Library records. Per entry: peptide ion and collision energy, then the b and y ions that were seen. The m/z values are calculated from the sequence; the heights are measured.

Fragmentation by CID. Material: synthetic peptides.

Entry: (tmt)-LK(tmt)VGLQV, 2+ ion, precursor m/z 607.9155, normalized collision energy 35
246.145/2 y2,
343.254/8 b1,
428.805/30 b4(2+),
485.347/58 b5(2+),
515.319/2 y5,
549.376/100 b6(2+),
700.512/10 b2,
799.581/5 b3,
856.602/7 b4,
872.577/16 y6,
969.686/14 b5

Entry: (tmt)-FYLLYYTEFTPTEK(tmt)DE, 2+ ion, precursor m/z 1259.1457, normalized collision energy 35
377.239/8 b1,
540.302/47 b2,
620.345/23 y3,
653.386/56 b3,
713.351/1 y10(2+),
749.388/7 y4,
766.470/72 b4,
850.436/5 y5,
876.414/2 y12(2+),
929.533/75 b5,
947.488/100 y6,
989.498/2 y14(2+),
1048.536/47 y7,
1092.597/44 b6,
1128.106/23 b14(2+),
1185.619/68 b15(2+),
1193.644/31 b7,
1195.604/47 y8,
1322.687/37 b8,
1324.647/25 y9,
1425.695/48 y10,
1469.755/33 b9,
1570.803/44 b10,
1588.758/53 y11,
1751.821/57 y12,
1768.904/3 b12,
1864.905/24 y13,
1897.946/4 b13,
1977.990/11 y14

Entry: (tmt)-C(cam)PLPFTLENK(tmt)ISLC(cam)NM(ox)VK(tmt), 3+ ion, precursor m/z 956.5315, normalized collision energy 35
376.276/33 y1,
390.201/50 b1,
600.338/33 b3,
829.971/67 b10(2+),
840.981/33 y10(2+),
886.513/83 b11(2+),
896.453/17 y5,
930.029/83 b12(2+),
986.571/17 b13(2+),
1096.569/33 y7,
1123.608/17 b15(2+),
1134.628/50 y15(2+),
1187.633/33 b8,
1239.697/100 y17(2+),
1246.659/33 b17(2+)

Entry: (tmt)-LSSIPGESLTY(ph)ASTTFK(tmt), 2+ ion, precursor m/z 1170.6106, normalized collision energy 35
343.254/5 b1,
376.276/8 y1,
430.286/11 b2,
517.318/39 b3,
523.344/9 y2,
624.392/9 y3,
630.402/71 b4,
725.440/7 y4,
727.455/2 b5,
784.477/3 b6,
807.387/1 y12(2+),
812.472/13 y5,
855.913/7 y13(2+),
883.509/12 y6,
912.455/1 y14(2+),
913.519/21 b7,
1000.551/8 b8,
1113.635/9 b9,
1126.538/7 y7,
1214.683/4 b10,
1227.586/11 y8,
1340.670/6 y9,
1427.702/21 y10,
1457.713/3 b11,
1528.750/5 b12,
1556.745/1 y11,
1613.766/18 y12,
1615.782/1 b13,
1710.819/100 y13,
1823.903/3 y14,
1910.935/4 y15,
1964.946/2 b16,
1997.967/6 y16

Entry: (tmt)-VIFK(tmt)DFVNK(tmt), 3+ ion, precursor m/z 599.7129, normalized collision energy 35
188.642/1 y1(2+),
329.239/11 b1,
376.276/6 y1,
442.323/7 b2,
473.828/11 b4(2+),
490.319/15 y2,
531.342/100 b5(2+),
589.387/12 y3,
604.876/7 b6(2+),
654.410/17 b7(2+),
678.408/23 y7(2+),
711.431/13 b8(2+),
734.950/53 y8(2+),
736.456/58 y4,
851.482/7 y5,
1061.676/2 b5

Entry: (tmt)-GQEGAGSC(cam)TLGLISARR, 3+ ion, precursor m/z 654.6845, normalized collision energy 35
245.148/2 y4(2+),
287.192/4 b1,
301.690/5 y5(2+),
331.220/1 y2,
358.232/3 y6(2+),
386.743/10 y7(2+),
402.257/3 y3,
415.250/10 b2,
443.285/9 y8(2+),
489.289/13 y4,
493.809/14 y9(2+),
544.293/24 b3,
573.824/7 y10(2+),
601.314/22 b4,
602.373/17 y5,
617.340/12 y11(2+),
672.351/21 b5,
681.370/8 y13(2+),
709.880/36 y14(2+),
715.457/7 y6,
729.373/22 b6,
772.479/15 y7,
774.402/12 y15(2+),
816.405/19 b7,
838.431/8 y16(2+),
885.563/13 y8,
894.467/100 b16(2+),
976.436/9 b8,
986.611/2 y9,
1077.483/11 b9,
1146.641/1 y10,
1190.567/3 b10,
1247.589/10 b11,
1360.673/3 b12,
1361.732/2 y13,
1473.757/2 b13

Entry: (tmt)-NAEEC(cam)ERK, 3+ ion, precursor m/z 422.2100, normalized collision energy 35
147.113/4 y1,
152.111/13 y2(2+),
216.632/2 y3(2+),
296.647/51 y4(2+),
303.214/33 y2,
344.213/50 b1,
361.169/45 y5(2+),
415.250/50 b2,
425.690/1 y6(2+),
432.257/17 y3,
461.208/4 y7(2+),
544.293/100 b3,
559.759/41 b7(2+),
592.287/34 y4,
673.335/41 b4,
721.330/19 y5,
833.366/2 b5,
962.409/6 b6

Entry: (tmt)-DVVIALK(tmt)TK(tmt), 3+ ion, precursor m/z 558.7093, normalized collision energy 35
345.197/65 b1,
376.276/32 y1,
417.794/30 y3(2+),
444.266/45 b2,
474.336/59 y4(2+),
477.323/56 y2,
509.855/63 y5(2+),
543.334/47 b3,
566.397/41 y6(2+),
599.402/49 b7(2+),
615.931/85 y7(2+),
649.926/40 b8(2+),
656.418/28 b4,
665.465/100 y8(2+),
727.455/32 b5,
834.581/23 y3,
840.539/10 b6,
947.665/8 y4,
1018.703/12 y5,
1131.786/3 y6,
1197.797/3 b7

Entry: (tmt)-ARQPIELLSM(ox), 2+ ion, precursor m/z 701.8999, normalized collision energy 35
253.085/12 y2,
462.777/35 b6(2+),
519.319/47 b7(2+),
575.861/100 b8(2+),
585.367/6 b3,
619.377/76 b9(2+),
795.504/12 b5,
924.546/18 b6,
1037.630/24 b7,
1150.715/29 b8,
1237.747/6 b9